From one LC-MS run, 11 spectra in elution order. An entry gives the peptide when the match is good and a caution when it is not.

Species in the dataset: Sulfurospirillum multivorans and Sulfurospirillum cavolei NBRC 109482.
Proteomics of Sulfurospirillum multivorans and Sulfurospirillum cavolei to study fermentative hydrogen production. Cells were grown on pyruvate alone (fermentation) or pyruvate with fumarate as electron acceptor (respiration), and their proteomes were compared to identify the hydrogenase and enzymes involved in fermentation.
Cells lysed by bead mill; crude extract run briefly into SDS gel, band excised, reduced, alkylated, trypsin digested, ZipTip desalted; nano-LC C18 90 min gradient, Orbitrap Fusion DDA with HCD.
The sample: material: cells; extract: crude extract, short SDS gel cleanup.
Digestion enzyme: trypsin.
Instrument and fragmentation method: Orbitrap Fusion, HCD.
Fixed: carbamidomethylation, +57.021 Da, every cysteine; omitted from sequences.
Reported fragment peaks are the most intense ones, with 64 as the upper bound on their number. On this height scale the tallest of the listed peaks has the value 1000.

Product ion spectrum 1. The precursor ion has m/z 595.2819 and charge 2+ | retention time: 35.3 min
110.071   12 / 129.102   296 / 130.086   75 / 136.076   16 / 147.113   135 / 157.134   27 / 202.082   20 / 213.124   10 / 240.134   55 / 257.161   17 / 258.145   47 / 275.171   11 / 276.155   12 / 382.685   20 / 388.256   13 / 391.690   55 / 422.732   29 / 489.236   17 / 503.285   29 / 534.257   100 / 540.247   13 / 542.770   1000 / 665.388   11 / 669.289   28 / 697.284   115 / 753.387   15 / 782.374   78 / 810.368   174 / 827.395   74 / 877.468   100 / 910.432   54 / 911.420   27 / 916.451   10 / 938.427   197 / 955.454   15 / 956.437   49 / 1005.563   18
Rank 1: no confident match

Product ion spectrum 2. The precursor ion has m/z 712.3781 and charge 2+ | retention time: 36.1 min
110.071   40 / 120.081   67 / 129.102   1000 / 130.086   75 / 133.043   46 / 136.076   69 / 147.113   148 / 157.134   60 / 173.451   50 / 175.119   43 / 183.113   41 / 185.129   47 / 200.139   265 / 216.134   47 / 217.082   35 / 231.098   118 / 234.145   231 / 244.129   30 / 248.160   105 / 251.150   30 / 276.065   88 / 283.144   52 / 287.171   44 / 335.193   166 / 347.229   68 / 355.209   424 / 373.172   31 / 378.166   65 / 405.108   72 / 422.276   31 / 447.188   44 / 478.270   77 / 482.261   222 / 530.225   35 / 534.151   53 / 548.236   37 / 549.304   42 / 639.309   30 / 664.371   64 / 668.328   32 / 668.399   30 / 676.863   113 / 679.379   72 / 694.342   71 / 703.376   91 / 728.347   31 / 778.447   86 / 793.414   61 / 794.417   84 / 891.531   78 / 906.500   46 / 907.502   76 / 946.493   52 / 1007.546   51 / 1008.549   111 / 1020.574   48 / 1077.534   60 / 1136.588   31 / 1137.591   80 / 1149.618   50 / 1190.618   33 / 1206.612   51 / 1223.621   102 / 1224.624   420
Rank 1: AKSETLESVMISK picked at isotope +1 (99%)
Peak annotations: y1-H2O at 129.102; y1-NH3 at 130.086; y1 at 147.113; b2-NH3 at 183.113; b2 at 200.139; y2-H2O at 216.134; y2 at 234.145; b3 at 287.171; y3 at 347.229; internal ESVM at 447.188; y4 at 478.270; y6 at 664.371; y7 at 793.414; y7+i at 794.417; y8 at 906.500; y8+i at 907.502; y9 at 1007.546; y9+i at 1008.549; y10 at 1136.588; y10+i at 1137.591; y11 at 1223.621; y11+i at 1224.624

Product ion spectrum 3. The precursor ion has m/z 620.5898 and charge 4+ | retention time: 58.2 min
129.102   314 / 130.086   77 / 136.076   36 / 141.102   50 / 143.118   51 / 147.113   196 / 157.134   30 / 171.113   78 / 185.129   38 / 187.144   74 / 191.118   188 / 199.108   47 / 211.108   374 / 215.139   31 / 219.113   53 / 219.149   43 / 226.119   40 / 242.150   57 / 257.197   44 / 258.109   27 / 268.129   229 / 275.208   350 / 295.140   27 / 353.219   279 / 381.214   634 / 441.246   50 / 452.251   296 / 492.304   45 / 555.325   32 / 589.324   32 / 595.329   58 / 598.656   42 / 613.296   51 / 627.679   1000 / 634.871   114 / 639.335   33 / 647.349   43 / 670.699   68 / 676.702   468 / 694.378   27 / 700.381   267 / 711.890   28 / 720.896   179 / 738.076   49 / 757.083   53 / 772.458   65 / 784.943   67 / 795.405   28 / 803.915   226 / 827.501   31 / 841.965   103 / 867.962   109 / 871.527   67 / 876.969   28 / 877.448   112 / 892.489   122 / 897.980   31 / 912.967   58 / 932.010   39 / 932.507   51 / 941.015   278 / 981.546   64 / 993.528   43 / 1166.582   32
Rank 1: IN(-17.03)GLAFPTNKGDGLDRPILNDKK (75%); anything else (25%)
Peak annotations: y1-H2O at 129.102; y1-NH3 at 130.086; internal GL-CO at 143.118; y1 at 147.113; internal LA-CO at 157.134; internal GL at 171.113; internal LA at 185.129; internal AF-CO at 191.118; internal PT at 199.108; b2 at 211.108; internal AF at 219.113; internal GLA at 242.150; y2-H2O at 257.197; b3 at 268.129; y2 at 275.208; a4 at 353.219; b4 at 381.214; internal PTNK at 441.246; b5 at 452.251; y8²⁺ at 492.304; y16³⁺ at 595.329; internal PTNKGD at 613.296; y17³⁺ at 627.679; y11²⁺ at 634.871; y18³⁺ at 676.702; y19³⁺ at 700.381; y13-H2O²⁺ at 711.890; y13²⁺ at 720.896; y20³⁺ at 738.076; y21³⁺ at 757.083; y14²⁺ at 784.943; y7 at 827.501; y15²⁺ at 841.965; y16²⁺ at 892.489; y17-NH3²⁺ at 932.507; y17²⁺ at 941.015

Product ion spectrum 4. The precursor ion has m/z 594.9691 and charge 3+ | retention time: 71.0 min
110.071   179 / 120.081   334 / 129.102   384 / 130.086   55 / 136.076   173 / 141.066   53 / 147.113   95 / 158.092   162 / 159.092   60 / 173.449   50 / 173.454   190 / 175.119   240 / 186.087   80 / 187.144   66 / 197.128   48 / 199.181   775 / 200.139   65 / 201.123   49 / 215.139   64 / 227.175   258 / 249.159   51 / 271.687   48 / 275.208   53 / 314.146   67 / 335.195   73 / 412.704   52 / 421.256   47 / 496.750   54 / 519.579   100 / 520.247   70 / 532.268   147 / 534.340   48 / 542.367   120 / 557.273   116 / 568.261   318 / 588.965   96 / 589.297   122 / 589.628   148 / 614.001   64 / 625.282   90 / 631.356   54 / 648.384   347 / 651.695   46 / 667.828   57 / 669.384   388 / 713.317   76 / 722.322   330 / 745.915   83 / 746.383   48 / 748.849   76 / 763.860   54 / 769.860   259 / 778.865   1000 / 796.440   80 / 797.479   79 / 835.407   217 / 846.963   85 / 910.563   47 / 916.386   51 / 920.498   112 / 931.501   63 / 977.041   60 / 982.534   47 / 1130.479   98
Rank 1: LILGMASQPADNLVFR plus a calcium ion in place of two protons (+37.947 Da), site not determined (90%)
Peak annotations: Imm-F at 120.081; y1-NH3 at 158.092; y1 at 175.119; a2 at 199.181; b2 at 227.175; y3 at 421.256; y14³⁺ at 519.579; y4 at 534.340; y15³⁺ at 557.273; prec-H2O³⁺ at 588.965; prec-NH3³⁺ at 589.297; prec-NH3³⁺+i at 589.628; y5-NH3 at 631.356; y5 at 648.384; y13-H2O²⁺ at 713.317; y13²⁺ at 722.322; y14-H2O²⁺ at 769.860; y14²⁺ at 778.865; b8-H2O at 796.440; y15²⁺ at 835.407; b10 at 982.534

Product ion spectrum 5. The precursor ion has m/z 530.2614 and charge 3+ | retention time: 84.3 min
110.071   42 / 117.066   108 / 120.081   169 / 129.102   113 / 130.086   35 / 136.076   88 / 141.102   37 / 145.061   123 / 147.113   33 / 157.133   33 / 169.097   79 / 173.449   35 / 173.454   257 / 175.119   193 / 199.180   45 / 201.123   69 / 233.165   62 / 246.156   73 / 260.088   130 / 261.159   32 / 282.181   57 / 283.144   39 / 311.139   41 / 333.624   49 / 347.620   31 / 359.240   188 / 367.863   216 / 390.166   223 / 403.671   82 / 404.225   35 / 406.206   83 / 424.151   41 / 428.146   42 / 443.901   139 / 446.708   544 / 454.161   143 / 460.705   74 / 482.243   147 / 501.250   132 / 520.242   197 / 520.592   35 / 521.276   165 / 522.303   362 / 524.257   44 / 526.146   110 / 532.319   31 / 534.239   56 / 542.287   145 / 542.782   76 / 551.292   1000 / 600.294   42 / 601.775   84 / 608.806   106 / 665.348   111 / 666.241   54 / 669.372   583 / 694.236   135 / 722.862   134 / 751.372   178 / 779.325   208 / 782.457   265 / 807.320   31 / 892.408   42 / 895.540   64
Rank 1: SGDIDPAILFYLAR, carrying a calcium ion in place of two protons (+37.947 Da) at an undetermined site (90%)
Peak annotations: a2 at 117.066; Imm-F at 120.081; Imm-Y at 136.076; b2 at 145.061; y1 at 175.119; y2 at 246.156; b3 at 260.088; internal PAI at 282.181; y3 at 359.240; y11³⁺ at 443.901; y12³⁺ at 482.243; y13³⁺ at 501.250; y4 at 522.303; prec-H2O³⁺ at 524.257; b5 at 526.146; y9²⁺ at 532.319; y10-NH3²⁺ at 600.294; y10²⁺ at 608.806; y11²⁺ at 665.348; a7 at 666.241; y5 at 669.372; b7 at 694.236; y12²⁺ at 722.862; y13²⁺ at 751.372; a8 at 779.325; y6 at 782.457; b8 at 807.320; y7 at 895.540

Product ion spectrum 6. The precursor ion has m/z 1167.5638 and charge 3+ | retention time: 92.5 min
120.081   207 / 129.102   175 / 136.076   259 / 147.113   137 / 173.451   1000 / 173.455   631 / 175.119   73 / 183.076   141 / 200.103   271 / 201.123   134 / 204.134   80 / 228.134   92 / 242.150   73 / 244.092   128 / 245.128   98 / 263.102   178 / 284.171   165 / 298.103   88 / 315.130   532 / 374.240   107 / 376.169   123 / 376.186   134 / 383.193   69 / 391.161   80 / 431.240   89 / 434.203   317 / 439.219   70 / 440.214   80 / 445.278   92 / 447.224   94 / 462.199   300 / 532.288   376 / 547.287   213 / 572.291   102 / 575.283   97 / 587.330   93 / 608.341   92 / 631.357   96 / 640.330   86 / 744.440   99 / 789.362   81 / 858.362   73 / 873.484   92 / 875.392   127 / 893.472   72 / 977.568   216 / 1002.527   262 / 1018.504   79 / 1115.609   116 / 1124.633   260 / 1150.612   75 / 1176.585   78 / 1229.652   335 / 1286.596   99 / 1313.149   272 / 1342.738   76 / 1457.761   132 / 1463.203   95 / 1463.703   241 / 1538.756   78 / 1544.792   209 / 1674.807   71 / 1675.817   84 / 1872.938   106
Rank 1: AQDFIGNEPFMLTYGDGVSDINIEELVTFHK picked at isotope +1 (99%)
Peak annotations: Imm-F at 120.081; y1-H2O at 129.102; Imm-Y at 136.076; y1 at 147.113; b2-NH3 at 183.076; b2 at 200.103; internal VT at 201.123; internal IN at 228.134; internal QD at 244.092; internal PF at 245.128; internal DF at 263.102; y2 at 284.171; b3-NH3 at 298.103; b3 at 315.130; internal PFM at 376.169; internal DFI at 376.186; internal QDF at 391.161; y3 at 431.240; a4 at 434.203; b4 at 462.199; y4 at 532.288; a5 at 547.287; b5 at 575.283; y5 at 631.357; y6 at 744.440; b8-NH3 at 858.362; y7 at 873.484; b8 at 875.392; y8 at 1002.527; y18²⁺ at 1018.504; y9 at 1115.609; y10 at 1229.652; y23²⁺ at 1313.149; y11 at 1342.738; y12 at 1457.761; y26²⁺ at 1463.203; y26²⁺+i at 1463.703; y13 at 1544.792; y17 at 1872.938

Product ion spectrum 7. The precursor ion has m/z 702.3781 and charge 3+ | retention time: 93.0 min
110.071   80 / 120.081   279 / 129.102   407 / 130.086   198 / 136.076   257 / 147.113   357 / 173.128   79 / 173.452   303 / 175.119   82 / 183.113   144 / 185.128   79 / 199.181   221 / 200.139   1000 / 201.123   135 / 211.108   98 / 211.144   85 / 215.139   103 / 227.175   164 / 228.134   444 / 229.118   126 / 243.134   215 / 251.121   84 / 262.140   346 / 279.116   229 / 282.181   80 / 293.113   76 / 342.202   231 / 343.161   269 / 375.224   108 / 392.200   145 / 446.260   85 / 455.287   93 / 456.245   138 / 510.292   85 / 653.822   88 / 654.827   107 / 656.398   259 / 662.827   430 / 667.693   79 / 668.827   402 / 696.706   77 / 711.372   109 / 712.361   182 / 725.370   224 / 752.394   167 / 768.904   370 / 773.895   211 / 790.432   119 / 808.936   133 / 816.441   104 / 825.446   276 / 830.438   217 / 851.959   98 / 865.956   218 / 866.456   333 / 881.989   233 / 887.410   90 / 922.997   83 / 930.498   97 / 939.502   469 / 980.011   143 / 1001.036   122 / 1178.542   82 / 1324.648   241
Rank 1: NLDLILVPGAYEIPLALDK + a calcium ion in place of two protons (+37.947 Da) (site open) (90%)
Peak annotations: y1-H2O at 129.102; y1-NH3 at 130.086; Imm-Y at 136.076; y1 at 147.113; internal LA at 185.128; internal LI-CO at 199.181; a2 at 200.139; internal LD-CO at 201.123; b2-NH3 at 211.108; internal IP at 211.144; internal LI at 227.175; b2 at 228.134; internal LD at 229.118; y2 at 262.140; internal PLA at 282.181; internal LDL at 342.202; b3 at 343.161; y3 at 375.224; y4 at 446.260; internal LDLI at 455.287; b4 at 456.245; internal PLALD at 510.292; y12-H2O²⁺ at 653.822; y6 at 656.398; y12²⁺ at 662.827; prec-NH3³⁺ at 696.706; y13²⁺ at 712.361; y14²⁺ at 768.904; y15-H2O²⁺ at 816.441; y15²⁺ at 825.446; y16²⁺ at 881.989; y17-H2O²⁺ at 930.498; y17²⁺ at 939.502; y12 at 1324.648

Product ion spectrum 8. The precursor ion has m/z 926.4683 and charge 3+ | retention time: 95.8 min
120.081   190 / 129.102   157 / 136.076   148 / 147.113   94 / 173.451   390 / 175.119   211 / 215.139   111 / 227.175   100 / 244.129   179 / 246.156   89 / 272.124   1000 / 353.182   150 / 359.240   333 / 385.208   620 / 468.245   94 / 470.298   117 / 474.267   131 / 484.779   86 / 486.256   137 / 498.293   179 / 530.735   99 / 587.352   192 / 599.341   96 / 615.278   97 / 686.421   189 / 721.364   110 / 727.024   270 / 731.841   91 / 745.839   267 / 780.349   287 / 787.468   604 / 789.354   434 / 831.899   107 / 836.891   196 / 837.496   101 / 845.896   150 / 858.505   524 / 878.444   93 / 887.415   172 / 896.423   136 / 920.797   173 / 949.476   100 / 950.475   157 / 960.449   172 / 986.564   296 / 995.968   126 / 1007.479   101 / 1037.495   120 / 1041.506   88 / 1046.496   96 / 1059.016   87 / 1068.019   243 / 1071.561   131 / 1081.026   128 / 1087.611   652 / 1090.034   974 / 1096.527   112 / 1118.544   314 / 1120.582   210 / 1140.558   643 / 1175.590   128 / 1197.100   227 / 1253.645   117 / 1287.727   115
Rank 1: DGVLITPPNDTSLESITQATVLDLAR, carrying a calcium ion in place of two protons (+37.947 Da) at an undetermined site (90%)
Peak annotations: y1 at 175.119; internal IT at 215.139; internal LI at 227.175; a3 at 244.129; y2 at 246.156; b3 at 272.124; y3 at 359.240; b4 at 385.208; a5 at 470.298; y4 at 474.267; y9-H2O²⁺ at 484.779; b5 at 498.293; y5 at 587.352; b6 at 599.341; y6 at 686.421; y7 at 787.468; y8 at 858.505; prec-NH3³⁺ at 920.797; y9 at 986.564; y19²⁺ at 1041.506; y20-H2O²⁺ at 1081.026; y10 at 1087.611; y20²⁺ at 1090.034; y21²⁺ at 1140.558; y22²⁺ at 1197.100; y23²⁺ at 1253.645; y12 at 1287.727

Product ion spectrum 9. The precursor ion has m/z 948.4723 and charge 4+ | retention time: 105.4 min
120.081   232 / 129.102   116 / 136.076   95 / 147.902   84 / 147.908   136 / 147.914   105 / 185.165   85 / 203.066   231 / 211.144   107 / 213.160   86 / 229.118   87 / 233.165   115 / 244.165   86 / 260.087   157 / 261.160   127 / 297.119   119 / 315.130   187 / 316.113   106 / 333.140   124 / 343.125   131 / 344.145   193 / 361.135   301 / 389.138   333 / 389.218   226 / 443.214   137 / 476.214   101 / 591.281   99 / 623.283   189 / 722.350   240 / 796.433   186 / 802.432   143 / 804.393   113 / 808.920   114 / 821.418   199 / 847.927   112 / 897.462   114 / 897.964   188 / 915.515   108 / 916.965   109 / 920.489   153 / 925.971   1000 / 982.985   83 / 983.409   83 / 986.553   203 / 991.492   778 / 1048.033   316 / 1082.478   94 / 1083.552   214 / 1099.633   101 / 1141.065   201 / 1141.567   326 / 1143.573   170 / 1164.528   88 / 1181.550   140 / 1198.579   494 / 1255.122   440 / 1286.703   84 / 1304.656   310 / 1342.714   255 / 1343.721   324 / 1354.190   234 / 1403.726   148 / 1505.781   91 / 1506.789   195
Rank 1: SDGTPTYNFVVVIDDALMGVNEVIRGDDHLSNTPK picked at isotope +2 (99%)
Peak annotations: Imm-F at 120.081; y1-H2O at 129.102; Imm-Y at 136.076; internal VI-CO at 185.165; b2 at 203.066; internal VI at 213.160; internal ID at 229.118; y2 at 244.165; b3 at 260.087; a4 at 333.140; b4-H2O at 343.125; internal IDD at 344.145; b4 at 361.135; internal VIDD at 443.214; internal PTYN at 476.214; internal PTYNF at 623.283; internal PTYNFV at 722.350; y7 at 796.433; y15²⁺ at 847.927; y16²⁺ at 897.462; y16²⁺+i at 897.964; y17-H2O²⁺ at 916.965; y17²⁺ at 925.971; y18-NH3²⁺ at 982.985; b9 at 983.409; y18²⁺ at 991.492; y19²⁺ at 1048.033; b10 at 1082.478; y20²⁺ at 1083.552; y21²⁺ at 1141.065; y21²⁺+i at 1141.567; y31³⁺ at 1143.573; b11-NH3 at 1164.528; b11 at 1181.550; y22²⁺ at 1198.579; y23²⁺ at 1255.122; y24²⁺ at 1304.656; y25²⁺ at 1354.190; y26²⁺ at 1403.726

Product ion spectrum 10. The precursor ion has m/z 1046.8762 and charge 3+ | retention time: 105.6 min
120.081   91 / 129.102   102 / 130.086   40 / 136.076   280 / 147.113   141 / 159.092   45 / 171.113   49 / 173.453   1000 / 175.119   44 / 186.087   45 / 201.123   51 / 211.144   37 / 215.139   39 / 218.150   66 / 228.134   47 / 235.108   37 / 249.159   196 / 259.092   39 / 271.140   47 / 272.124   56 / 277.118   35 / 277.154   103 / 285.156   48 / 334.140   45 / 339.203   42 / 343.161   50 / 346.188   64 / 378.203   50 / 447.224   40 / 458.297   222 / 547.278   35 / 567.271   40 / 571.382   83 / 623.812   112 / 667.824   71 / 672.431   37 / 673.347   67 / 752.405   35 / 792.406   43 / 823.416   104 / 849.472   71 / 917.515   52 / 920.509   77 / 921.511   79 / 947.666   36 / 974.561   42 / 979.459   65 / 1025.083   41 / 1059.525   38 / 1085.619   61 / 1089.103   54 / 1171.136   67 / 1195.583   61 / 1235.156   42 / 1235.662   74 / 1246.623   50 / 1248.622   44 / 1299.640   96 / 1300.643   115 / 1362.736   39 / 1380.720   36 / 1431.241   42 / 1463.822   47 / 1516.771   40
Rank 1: YLTSGFEYETIWALGAHLGIQDLDLIAK picked at isotope +1 (90%)
Peak annotations: Imm-F at 120.081; y1-H2O at 129.102; y1-NH3 at 130.086; Imm-Y at 136.076; y1 at 147.113; Imm-W at 159.092; y2-NH3 at 201.123; y2 at 218.150; a2 at 249.159; b2 at 277.154; internal GFE at 334.140; b3 at 378.203; b4-H2O at 447.224; y6 at 672.431; y17²⁺ at 917.515; y10 at 1085.619; y20²⁺ at 1089.103; y22²⁺ at 1235.156; y22²⁺+i at 1235.662; y25²⁺ at 1380.720; y26²⁺ at 1431.241; y14 at 1463.822

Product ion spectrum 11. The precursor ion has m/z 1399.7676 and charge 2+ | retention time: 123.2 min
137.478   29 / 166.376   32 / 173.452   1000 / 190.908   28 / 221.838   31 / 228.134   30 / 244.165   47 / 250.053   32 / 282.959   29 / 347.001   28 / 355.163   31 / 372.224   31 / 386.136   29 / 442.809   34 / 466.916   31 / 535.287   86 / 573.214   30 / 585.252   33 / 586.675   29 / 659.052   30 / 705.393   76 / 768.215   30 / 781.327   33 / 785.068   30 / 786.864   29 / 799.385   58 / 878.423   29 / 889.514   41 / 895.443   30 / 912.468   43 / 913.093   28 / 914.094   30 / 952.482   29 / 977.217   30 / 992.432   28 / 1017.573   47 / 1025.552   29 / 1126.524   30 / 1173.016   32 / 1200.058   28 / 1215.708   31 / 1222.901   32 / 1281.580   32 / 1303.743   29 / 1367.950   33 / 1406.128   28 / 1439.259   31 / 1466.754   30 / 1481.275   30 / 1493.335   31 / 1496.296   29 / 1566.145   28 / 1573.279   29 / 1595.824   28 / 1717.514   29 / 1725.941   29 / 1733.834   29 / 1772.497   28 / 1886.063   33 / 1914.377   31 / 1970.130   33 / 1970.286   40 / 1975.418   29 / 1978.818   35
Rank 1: IENDDVLLILDLESVVQALGIYQPK picked at isotope +1 (90%)
Peak annotations: y2 at 244.165; y3 at 372.224; y4 at 535.287; y6 at 705.393; b7 at 799.385; y8 at 889.514; b8-NH3 at 895.443; b8 at 912.468; y9 at 1017.573; b9 at 1025.552; y11 at 1215.708; y17 at 1886.063